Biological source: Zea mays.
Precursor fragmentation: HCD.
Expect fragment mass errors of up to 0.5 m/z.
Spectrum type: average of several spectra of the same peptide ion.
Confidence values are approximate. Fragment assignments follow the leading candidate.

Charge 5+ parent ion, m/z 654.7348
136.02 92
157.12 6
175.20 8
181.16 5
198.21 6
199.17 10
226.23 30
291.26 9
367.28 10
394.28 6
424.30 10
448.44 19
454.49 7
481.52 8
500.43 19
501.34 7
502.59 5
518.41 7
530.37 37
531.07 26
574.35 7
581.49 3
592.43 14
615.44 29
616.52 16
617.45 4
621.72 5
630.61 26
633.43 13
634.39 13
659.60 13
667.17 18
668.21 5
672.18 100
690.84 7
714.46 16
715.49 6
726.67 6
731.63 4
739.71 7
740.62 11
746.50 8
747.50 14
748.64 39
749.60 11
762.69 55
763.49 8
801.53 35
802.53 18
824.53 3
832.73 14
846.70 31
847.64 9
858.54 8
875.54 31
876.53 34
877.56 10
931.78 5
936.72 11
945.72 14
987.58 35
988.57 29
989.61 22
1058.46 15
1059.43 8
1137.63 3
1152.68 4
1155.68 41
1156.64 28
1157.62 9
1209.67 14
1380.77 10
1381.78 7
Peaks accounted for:
- y(1), 175.20
- y(4), 500.43
- y(5), 615.44
- y(6), 714.46
- y(7), 801.53
- y(8), 987.58
- y(10), 1155.68
- y(12), 1380.77
- y(12)^2+, 690.84
- b(12)^2+, 630.61
- b(14)^2+, 762.69
- b(16)^2+, 846.70
- b(18)^2+, 945.72
- y(1)-18, 157.12
- y(3)-18, 367.28
- y(10)-18, 1137.63
- b(18)-18^2+, 936.72
- a(7), 746.50
- b(20)^2+ or y(9), 1058.46
- Y immonium, 136.02
- y(4) iso1, 501.34
- y(6) iso1, 715.49
- y(7) iso1, 802.53
- y(10) iso1, 1156.64
- y(12) iso1, 1381.78
Candidate: RLRPGGHGIDEATYPAPTPQPAWSVDDLPR (99%)
Elemental formula: C145H221N43O44 | Intensity explained: 43% | Backbone bonds with an ion: 11 of 29